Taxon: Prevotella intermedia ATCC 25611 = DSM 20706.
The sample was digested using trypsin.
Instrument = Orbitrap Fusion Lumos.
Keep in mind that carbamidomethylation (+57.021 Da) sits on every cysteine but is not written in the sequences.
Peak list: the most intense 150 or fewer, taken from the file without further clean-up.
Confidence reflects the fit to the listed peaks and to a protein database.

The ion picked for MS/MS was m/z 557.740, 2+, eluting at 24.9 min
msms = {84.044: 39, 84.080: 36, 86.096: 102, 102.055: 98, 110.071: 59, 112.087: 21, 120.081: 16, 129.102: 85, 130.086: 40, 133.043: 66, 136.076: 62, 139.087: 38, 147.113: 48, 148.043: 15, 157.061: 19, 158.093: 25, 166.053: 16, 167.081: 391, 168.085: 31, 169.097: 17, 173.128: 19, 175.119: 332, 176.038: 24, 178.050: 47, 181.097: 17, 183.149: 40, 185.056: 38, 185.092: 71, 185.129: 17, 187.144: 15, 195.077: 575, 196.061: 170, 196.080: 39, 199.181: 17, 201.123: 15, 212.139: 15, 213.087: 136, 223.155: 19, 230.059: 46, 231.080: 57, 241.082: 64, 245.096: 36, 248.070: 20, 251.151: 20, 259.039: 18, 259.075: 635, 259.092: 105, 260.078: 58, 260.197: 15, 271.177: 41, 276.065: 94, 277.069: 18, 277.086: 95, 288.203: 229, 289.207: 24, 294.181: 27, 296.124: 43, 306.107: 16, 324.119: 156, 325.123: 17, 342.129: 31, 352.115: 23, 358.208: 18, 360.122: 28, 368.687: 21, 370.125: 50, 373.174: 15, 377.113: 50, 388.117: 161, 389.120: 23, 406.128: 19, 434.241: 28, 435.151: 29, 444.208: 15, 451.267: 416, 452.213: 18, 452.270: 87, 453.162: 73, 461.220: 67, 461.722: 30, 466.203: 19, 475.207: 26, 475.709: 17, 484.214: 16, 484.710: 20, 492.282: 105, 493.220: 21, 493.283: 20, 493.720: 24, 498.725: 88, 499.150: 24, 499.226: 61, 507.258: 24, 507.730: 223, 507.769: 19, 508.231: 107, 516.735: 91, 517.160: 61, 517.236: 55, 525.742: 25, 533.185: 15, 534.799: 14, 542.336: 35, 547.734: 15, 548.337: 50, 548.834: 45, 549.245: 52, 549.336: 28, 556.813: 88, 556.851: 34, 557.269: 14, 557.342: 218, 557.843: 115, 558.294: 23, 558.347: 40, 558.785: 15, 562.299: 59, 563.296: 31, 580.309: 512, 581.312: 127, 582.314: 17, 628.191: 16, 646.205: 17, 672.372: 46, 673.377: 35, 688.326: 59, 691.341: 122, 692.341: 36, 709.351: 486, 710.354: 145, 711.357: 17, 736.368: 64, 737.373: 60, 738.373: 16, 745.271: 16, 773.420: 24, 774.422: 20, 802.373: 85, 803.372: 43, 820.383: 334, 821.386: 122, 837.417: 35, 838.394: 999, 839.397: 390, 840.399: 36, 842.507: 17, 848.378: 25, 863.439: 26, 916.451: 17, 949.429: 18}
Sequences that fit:
#1 EM[Oxidation]EEEYLR, 0.99
Modifications: oxidation on M2 | Explained intensity: 55% | Measured neutral mass: 1113.465 Da
Peak assignments: 84.044 Imm-E-H2O | 86.096 Imm-L/I | 102.055 a1 | 112.087 Imm-R-NH3 | 136.076 Imm-Y | 158.093 y1-NH3 | 175.119 y1 | 213.087 b2-CH4SO | 241.082 internal EE-H2O | 259.075 b2-H2O | 259.092 internal EE | 260.078 b2-H2O 13C | 271.177 y2-NH3 | 277.086 b2 | 288.203 y2 | 289.207 y2 13C | 342.129 b3-CH4SO | 388.117 b3-H2O | 389.120 b3-H2O 13C | 406.128 b3 | 434.241 y3-NH3 | 451.267 y3 | 452.270 y3 13C | 461.220 y7-CH4SO²⁺ | 461.722 y7-CH4SO²⁺ 13C | 484.214 y7-H2O²⁺ | 484.710 y7-NH3²⁺ | 493.220 y7²⁺ | 493.720 y7²⁺ 13C | 517.160 b4-H2O | 525.742 precursor-CH4SO²⁺ | 562.299 y4-H2O | 580.309 y4 | 581.312 y4 13C | 582.314 y4 13C2 | 646.205 b5-H2O | 691.341 y5-H2O | 692.341 y5-H2O 13C | 709.351 y5 | 710.354 y5 13C | 711.357 y5 13C2 | 820.383 y6-H2O | 821.386 y6-H2O 13C | 838.394 y6 | 839.397 y6 13C | 840.399 y6 13C2
Likely interfering peptide: CDTPM[Oxidation]PTFK (2+), giving 147.113 y1 | 276.065 b2 | 294.181 y2 | 377.113 b3 | 492.282 y4 | 736.368 y6 | 837.417 y7